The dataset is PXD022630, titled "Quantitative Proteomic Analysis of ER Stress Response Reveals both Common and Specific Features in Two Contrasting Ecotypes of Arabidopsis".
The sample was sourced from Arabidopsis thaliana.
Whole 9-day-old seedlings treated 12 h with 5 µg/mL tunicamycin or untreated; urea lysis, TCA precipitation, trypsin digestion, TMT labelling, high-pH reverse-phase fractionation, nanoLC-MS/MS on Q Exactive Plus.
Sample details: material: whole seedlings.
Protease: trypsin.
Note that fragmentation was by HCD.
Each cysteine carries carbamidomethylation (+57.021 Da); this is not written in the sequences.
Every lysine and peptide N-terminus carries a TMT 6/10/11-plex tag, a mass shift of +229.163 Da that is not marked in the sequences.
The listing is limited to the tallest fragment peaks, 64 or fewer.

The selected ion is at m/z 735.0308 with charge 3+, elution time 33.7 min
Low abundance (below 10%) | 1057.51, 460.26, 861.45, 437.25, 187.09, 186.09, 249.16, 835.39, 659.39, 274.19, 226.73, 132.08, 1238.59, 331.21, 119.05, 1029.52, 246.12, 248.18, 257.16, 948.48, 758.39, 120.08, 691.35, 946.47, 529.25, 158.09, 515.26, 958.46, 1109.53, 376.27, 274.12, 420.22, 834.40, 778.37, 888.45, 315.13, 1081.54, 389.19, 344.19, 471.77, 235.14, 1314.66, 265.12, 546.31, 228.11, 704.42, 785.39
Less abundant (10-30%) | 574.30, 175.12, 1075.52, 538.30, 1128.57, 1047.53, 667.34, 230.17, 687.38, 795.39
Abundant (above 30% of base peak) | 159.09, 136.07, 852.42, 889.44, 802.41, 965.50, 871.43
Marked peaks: y_1 +R = 175.12 | y_2 +V = 274.19 | y_3 +Y = 437.25 | y_4 +T = 538.30 | y_5 +E = 667.34 | y_6 +Q = 795.39 | y_7 +G = 852.42 | y_8 +L = 965.50 | y_9 +Y = 1128.57 | b_1 +T = 331.21 | b_2 +E = 460.26 | b_3 +N = 574.30 | b_4 +L = 687.38 | b_5 +D = 802.41 | b_6 +S = 889.44 | b_7 +W = 1075.52 | b_8 +Y = 1238.59 | y_1-NH3 = 158.09 | y_2-NH3 = 257.16 | y_3-NH3 = 420.22 | y_6-NH3 = 778.37 | y_6-H2O++ = 389.19 | y_7-H2O = 834.40 | y_7-NH3 = 835.39 | y_8-NH3 = 948.48 | b_5-NH3 = 785.39 | b_6-H2O = 871.43 | b_7-H2O = 1057.51 | a_4 = 659.39 | a_6 = 861.45 | a_7 = 1047.53 | internal-GQ = 186.09 | internal-SW-CO = 246.12 | internal-TY = 265.12 | internal-SW = 274.12 | internal-GQE = 315.13 | immonium Y = 136.07 | immonium W = 159.09 | tag ion = 230.17
Matches:
  TENLDSWYLGQETYVR (prob. 99%)
Modified residues: only the fixed ones
Elemental formula: C96[13C]4H148N23[15N]O32
Backbone bonds with an ion: 15 of 15
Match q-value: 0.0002